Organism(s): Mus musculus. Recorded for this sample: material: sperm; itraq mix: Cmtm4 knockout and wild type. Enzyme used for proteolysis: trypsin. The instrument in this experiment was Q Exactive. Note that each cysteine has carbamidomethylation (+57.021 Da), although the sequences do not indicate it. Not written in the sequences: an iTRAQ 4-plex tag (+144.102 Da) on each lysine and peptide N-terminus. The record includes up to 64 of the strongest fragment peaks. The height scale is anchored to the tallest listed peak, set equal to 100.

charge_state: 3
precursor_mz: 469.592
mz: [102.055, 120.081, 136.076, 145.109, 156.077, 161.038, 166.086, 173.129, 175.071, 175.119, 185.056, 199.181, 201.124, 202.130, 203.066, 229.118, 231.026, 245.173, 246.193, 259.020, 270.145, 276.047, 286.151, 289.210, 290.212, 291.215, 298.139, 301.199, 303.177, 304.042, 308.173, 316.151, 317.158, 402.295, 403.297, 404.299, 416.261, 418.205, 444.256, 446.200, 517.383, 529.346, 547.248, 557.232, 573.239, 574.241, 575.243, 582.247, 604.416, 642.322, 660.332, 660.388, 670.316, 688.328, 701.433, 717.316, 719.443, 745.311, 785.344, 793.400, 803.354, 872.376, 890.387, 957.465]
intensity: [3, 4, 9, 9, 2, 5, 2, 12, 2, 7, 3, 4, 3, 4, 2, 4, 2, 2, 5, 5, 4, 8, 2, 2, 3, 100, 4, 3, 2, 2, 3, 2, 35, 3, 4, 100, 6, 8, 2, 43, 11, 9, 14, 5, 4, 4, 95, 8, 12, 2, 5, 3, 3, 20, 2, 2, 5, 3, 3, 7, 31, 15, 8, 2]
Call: GDEELDSLIK
Estimated probability: 0.99
Bond coverage: 9 of 9; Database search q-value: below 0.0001; Observed mass: 1405.754 Da; Stretches of unproven order: none
Peak labels:
mz,ion
291.215,y1
404.299,y2
517.383,y3
604.416,y4
719.443,y5
202.130,b1
317.158,b2
446.200,b3
575.243,b4
688.328,b5
803.354,b6
890.387,b7
701.433,y5-H2O
557.232,b4-H2O
670.316,b5-H2O
785.344,b6-H2O
872.376,b7-H2O
418.205,a3
547.248,a4
660.332,a5
173.129,int. SL-CO
175.071,int. DS-CO
185.056,int. DS-H2O
201.124,int. SL
203.066,int. DS
229.118,int. LD
298.139,int. LDS-H2O
316.151,int. LDS
102.055,immonium E
145.109,cleaved tag